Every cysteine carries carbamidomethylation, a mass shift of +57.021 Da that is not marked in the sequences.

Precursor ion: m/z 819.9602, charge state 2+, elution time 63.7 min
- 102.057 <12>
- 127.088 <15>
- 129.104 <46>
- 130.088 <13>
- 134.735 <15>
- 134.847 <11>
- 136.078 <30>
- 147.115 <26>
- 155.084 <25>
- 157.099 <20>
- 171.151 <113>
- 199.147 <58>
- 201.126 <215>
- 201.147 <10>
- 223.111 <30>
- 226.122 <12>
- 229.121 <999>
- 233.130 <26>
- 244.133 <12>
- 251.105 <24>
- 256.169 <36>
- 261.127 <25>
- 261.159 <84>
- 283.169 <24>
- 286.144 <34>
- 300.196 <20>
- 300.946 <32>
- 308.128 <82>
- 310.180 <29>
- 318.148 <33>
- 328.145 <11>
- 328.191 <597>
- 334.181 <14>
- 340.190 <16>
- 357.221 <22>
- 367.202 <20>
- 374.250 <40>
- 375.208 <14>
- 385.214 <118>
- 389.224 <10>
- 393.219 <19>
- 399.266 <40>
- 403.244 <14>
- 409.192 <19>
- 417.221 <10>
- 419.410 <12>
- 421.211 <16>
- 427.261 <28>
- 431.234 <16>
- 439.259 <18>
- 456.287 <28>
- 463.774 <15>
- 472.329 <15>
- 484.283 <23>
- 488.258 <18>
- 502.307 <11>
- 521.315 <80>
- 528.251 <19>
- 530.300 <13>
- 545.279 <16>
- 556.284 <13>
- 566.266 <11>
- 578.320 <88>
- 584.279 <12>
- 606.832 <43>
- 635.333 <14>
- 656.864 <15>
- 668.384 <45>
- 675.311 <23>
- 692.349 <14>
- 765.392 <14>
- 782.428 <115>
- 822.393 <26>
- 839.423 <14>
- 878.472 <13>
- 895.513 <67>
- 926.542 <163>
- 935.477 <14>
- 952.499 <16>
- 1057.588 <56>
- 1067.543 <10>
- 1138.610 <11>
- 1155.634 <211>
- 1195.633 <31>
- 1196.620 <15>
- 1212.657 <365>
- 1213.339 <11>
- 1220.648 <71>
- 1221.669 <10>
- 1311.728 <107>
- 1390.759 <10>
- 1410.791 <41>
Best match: IDVVGPYLNFFLNK (0.80); alternatively VEVVGPYLNFFLNK (0.05)
Precursor neutral mass: 1637.906 Da
Assignments (top candidate): internal-GP-CO at 127.088 | y_1-H2O at 129.104 | y_1-NH3 at 130.088 | Y immonium at 136.078 | y_1 at 147.115 | internal-GP at 155.084 | internal-VG at 157.099 | internal-VV-CO at 171.151 | internal-VV at 199.147 | a_2 at 201.126 | b_2 at 229.121 | internal-PY-CO at 233.130 | y_2-NH3 at 244.133 | internal-VVG at 256.169 | internal-PY at 261.127 | y_2 at 261.159 | a_3 at 300.196 | b_3-H2O at 310.180 | internal-GPY at 318.148 | b_3 at 328.191 | y_3-NH3 at 357.221 | internal-LNF at 375.208 | a_4 at 399.266 | internal-NFF at 409.192 | internal-VGPY at 417.221 | b_4 at 427.261 | internal-GPYL at 431.234 | a_5 at 456.287 | b_5 at 484.283 | internal-PYLN at 488.258 | y_4 at 521.315 | y_9++ at 578.320 | y_10++ at 606.832 | y_5 at 668.384 | y_6 at 782.428 | y_7 at 895.513 | y_9-NH3 at 1138.610 | y_9 at 1155.634 | y_10-NH3 at 1195.633 | y_10 at 1212.657 | y_11 at 1311.728 | y_12 at 1410.791

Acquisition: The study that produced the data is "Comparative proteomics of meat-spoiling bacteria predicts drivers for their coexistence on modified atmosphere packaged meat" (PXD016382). Conditions of this sample: material: bacterial cells; medium: meat simulation medium; time: exponential growth phase. The proteins were cleaved with trypsin. Acquisition details: instrument Q Exactive HF-X, fragmentation HCD.